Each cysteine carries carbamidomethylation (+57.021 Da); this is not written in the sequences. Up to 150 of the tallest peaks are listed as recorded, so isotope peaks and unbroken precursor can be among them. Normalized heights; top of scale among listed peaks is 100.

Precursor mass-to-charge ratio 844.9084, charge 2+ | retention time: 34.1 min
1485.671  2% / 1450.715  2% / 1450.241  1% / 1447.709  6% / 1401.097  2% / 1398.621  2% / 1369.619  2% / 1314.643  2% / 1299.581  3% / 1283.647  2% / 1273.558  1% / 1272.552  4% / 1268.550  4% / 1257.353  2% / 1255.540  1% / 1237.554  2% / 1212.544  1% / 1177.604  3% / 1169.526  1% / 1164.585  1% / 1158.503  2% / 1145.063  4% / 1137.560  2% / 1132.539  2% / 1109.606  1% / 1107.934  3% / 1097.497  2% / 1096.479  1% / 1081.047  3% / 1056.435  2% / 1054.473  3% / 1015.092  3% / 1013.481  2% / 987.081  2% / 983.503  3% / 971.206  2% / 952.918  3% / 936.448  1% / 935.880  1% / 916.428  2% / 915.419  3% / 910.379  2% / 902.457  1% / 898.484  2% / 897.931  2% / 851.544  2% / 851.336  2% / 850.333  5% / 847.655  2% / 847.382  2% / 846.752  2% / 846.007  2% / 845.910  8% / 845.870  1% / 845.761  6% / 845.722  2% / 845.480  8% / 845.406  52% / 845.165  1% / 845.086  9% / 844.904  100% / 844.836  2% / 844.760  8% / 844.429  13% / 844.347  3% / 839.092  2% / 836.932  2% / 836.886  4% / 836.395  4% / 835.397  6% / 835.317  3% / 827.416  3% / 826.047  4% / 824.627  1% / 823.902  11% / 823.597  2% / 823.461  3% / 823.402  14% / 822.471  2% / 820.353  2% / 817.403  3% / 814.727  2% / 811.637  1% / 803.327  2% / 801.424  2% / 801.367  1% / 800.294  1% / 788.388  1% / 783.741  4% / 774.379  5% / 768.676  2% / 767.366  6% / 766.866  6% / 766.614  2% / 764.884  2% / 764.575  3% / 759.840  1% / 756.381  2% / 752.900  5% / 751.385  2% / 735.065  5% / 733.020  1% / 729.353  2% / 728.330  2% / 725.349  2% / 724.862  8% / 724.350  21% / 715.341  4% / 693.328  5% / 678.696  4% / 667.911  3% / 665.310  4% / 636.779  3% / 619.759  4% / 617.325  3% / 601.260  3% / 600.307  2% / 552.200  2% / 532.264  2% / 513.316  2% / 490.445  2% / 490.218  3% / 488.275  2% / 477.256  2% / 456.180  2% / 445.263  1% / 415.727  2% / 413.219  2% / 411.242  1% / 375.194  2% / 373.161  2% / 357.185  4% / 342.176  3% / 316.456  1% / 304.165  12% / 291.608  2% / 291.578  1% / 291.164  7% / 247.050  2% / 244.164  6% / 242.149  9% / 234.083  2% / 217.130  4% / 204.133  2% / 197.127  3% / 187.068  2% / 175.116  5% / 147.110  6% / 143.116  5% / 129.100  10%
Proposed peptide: [Carbamyl]-IFINNEWHDSVSGK
Estimated probability: 0.85
Mods: carbamylation on the N-terminus
Precursor error: +4.0 ppm
Matched intensity: 39%
Protein match: Aldehyde dehydrogenase 1A1 (ALDH1A1, P00352)
Protein positions: 23-36
Species: Homo sapiens
Order not fixed by the main ion series: N5-E6
Fragment matches:
129.10: a1
147.11: y1
204.13: y2
291.16: y3
304.17: b2
342.18: INN internal
477.26: y5
636.78: y11^2+
693.33: y12^2+
729.35: y7
756.38: b6-H2O
766.87: y13^2+
767.37: y13^2+ M+1
774.38: b6
844.90: parent^2+
845.41: parent^2+ M+1
915.42: y8
916.43: y8 M+1
1097.50: b8
1158.50: y10
1212.54: b9
1255.54: y11-NH3
1272.55: y11
1273.56: y11 M+1
1299.58: b10
1398.62: b11
1485.67: b12

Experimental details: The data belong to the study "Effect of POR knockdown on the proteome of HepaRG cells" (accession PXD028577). The biological source of the sample is Homo sapiens. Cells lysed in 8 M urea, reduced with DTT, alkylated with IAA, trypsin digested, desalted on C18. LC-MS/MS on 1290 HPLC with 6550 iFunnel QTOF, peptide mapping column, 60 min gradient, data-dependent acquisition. The sample: strain: HepaRG; material: differentiated HepaRG cells; genotype: vector control. Protein digestion was performed with trypsin. Acquired on 6550 iFunnel Q-TOF LC/MS.